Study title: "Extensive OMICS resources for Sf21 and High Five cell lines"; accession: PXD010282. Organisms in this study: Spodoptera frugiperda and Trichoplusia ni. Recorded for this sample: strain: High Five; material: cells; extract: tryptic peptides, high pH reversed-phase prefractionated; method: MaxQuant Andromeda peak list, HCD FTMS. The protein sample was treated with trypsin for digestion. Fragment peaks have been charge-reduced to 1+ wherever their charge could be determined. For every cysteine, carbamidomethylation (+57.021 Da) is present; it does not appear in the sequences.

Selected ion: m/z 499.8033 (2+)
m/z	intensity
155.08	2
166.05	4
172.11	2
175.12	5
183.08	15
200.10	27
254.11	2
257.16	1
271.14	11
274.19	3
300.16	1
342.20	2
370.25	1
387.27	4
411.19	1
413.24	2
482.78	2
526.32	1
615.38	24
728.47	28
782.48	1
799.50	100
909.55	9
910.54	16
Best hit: AQALDLLVR, firm
Chemical formula: C44H79N13O13 | Calculated monoisotopic mass: 997.5920 Da | Error: +0.0 ppm | Cleavages seen: 6 of 8 | Precursor neutral mass: 997.592 Da | Order not fixed by the main ion series: A1-Q2, D5-L6
Fragment assignments:
155.08	2	?
166.05	4	?
172.11	2	a2
175.12	5	y1
183.08	15	b2-NH3
200.10	27	b2
254.11	2	b3-NH3
257.16	1	y2-NH3
271.14	11	b3
274.19	3	y2
300.16	1	ALD internal
342.20	2	LDL internal
370.25	1	y3-NH3
387.27	4	y3
411.19	1	?
413.24	2	ALDL internal
482.78	2	?
526.32	1	?
615.38	24	y5
728.47	28	y6
782.48	1	y7-NH3
799.50	100	y7
909.55	9	y8-H2O
910.54	16	y8-NH3